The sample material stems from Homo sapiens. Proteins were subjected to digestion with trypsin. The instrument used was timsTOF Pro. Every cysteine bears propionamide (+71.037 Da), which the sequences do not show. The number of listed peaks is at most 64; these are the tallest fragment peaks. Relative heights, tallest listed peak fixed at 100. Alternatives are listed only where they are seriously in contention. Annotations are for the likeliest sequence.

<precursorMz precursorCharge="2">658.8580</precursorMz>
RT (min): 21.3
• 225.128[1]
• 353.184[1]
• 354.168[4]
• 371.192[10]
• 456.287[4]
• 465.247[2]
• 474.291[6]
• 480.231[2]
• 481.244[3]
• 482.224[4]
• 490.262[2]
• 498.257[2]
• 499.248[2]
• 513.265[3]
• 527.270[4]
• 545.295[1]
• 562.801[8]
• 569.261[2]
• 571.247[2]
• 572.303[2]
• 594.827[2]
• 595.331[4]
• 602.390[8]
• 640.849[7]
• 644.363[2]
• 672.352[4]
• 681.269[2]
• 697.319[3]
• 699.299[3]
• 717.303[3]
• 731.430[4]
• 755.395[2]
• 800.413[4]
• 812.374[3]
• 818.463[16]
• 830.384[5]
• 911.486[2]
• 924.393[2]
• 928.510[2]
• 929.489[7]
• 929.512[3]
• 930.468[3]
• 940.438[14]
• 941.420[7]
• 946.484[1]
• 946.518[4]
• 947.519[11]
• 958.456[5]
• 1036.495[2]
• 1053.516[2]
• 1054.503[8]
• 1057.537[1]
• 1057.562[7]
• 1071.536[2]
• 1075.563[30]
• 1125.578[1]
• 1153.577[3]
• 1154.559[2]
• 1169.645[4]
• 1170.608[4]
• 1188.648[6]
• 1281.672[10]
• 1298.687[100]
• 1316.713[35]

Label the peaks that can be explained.
ion	m/z
parent	1316.713
y9	1075.563
y7	818.463
b8-H2O	940.438
b3	371.192
y5	602.390
b9-NH3	1054.503
y8-NH3	929.489
y9-H2O	1057.562
b8-NH3	941.420
y4	474.291
y10	1188.648
b8	958.456
y8	946.518
b3-NH3	354.168
b10	1170.608
y4-H2O	456.287
y6	731.430
b9-H2O++	527.270
b4-NH3	482.224
b6-H2O	697.319
b4-H2O	481.244
b10-NH3	1153.577
y8-NH3++	465.247
b9-H2O	1053.516
b5-NH3	569.261
b4	499.248
b9	1071.536
y8-H2O	928.510
y10++	594.827
b3-H2O	353.184

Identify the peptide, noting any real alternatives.
QLEQSEKDLVK
Est. probability: 99%